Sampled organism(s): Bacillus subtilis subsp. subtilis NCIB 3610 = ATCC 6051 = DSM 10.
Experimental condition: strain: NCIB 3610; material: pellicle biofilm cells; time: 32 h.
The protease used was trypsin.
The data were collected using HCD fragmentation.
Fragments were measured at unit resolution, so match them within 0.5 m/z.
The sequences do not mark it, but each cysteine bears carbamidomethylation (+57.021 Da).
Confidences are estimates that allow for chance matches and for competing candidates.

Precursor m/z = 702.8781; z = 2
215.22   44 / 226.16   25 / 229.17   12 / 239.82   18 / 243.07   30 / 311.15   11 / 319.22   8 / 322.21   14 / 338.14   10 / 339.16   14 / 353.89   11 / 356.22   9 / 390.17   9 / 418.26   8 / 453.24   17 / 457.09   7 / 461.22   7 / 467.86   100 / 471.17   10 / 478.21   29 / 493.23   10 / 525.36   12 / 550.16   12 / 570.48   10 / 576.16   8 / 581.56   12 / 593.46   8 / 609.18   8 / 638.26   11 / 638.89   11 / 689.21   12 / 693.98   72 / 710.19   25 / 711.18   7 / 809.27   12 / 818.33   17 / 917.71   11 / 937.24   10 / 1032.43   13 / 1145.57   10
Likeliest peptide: ELLDVELDRFR 99%
Modified residues: none
Elemental formula: C62H101N17O20
Calculated monoisotopic mass: 1403.7409 Da
Bonds covered: 9 of 10
Source protein: Phosphatase YwpJ (ywpJ, P94592)
Taxon: Bacillus subtilis
Precursor neutral mass: 1403.742 Da
Fragment matches: 215.22 a2; 243.07 b2; 322.21 y2; 338.14 b3-18; 353.89 y5^2+; 356.22 b3; 418.26 y6^2+; 453.24 b4-18; 461.22 y3-17; 467.86 y7^2+; 471.17 b4; 478.21 y3; 525.36 y8^2+; 570.48 b5; 576.16 y4-17; 593.46 y4; 638.26 y10^2+; 693.98 prec-18^2+; 818.33 y6-17; 1032.43 y8-17; 1145.57 y9-17